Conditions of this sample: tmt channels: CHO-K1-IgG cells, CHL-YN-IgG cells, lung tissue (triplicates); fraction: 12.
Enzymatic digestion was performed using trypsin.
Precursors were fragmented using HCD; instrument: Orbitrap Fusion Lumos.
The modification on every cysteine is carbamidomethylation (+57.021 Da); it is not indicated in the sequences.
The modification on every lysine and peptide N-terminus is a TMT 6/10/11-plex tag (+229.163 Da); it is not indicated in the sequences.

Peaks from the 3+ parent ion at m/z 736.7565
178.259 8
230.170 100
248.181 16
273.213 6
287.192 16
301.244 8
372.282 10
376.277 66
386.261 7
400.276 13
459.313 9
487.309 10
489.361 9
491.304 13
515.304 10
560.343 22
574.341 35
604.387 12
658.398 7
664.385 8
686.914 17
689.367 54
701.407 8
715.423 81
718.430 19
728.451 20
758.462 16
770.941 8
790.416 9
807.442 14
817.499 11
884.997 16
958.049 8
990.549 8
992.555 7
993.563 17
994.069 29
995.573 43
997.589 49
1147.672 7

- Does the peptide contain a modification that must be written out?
  Yes: oxidation on M9.

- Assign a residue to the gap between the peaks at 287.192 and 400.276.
  Peak-to-peak difference 113.084; matches leucine or isoleucine (L/I), residue mass 113.084.

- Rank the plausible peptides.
  GLSSDTKPM(+15.99)VNLDK (99%)

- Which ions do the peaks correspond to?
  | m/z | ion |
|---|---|
| 230.170 | cleaved tag |
| 287.192 | b1 |
| 372.282 | a2 |
| 376.277 | y1 |
| 400.276 | b2 |
| 459.313 | a3 |
| 487.309 | b3 |
| 491.304 | y2 |
| 574.341 | b4 |
| 604.387 | y3 |
| 689.367 | b5 |
| 701.407 | y4-17 |
| 715.423 | parent-64^3 |
| 718.430 | y4 |
| 790.416 | b6 |
| 817.499 | y5 |
| 997.589 | y7-64 |
| 1147.672 | b7 |

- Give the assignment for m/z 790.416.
  Ion b6 is the peak at m/z 790.416: the first 6 residues (GLSSDT), charge 1+.

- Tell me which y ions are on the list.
  y1, y2, y3, y4 and y5.

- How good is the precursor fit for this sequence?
  The error is +1.7 ppm relative to the theoretical m/z of 736.7553.